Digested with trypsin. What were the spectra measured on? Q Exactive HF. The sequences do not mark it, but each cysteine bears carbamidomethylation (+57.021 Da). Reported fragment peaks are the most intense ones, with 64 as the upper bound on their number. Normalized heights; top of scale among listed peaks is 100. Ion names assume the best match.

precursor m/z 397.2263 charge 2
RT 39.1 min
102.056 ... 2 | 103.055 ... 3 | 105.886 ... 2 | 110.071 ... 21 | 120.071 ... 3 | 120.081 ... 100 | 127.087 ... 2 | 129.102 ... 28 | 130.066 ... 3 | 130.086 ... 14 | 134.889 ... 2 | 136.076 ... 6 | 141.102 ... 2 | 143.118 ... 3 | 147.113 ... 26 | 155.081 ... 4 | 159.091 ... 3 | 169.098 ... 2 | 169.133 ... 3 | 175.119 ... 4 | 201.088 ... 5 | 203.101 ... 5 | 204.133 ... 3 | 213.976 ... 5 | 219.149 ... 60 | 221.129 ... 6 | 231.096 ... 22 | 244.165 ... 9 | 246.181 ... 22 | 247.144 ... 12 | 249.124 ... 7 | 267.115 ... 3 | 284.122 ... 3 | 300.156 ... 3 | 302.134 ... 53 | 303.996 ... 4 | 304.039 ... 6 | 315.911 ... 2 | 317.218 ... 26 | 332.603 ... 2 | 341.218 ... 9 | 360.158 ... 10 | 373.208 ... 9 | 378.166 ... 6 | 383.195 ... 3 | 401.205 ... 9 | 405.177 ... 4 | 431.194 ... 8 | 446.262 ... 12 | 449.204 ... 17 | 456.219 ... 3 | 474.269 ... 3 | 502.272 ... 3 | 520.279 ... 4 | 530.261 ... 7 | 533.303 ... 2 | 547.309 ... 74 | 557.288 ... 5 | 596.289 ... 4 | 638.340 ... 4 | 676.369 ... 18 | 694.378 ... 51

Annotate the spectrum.
- 147.113: y(1)
- 246.181: y(2)
- 317.218: y(3)
- 446.262: y(4)
- 547.309: y(5)
- 694.378: y(6)
- 247.144: b(2)
- 129.102: y(1)-H2O
- 130.086: y(1)-NH3
- 676.369: y(6)-H2O
- 530.261: b(5)-H2O
- 219.149: a(2)
- 201.088: internal EA
- 203.101: internal TE-CO
- 221.129: internal FT-CO
- 231.096: internal TE
- 249.124: internal FT
- 284.122: internal TEA-H2O
- 300.156: internal EAV
- 302.134: internal TEA
- 360.158: internal FTE-H2O
- 378.166: internal FTE
- 401.205: internal TEAV
- 449.204: internal FTEA
- 102.056: immonium E
- 120.081: immonium F

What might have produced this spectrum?
VFTEAVK
Probability: 0.99

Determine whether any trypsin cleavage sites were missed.
No.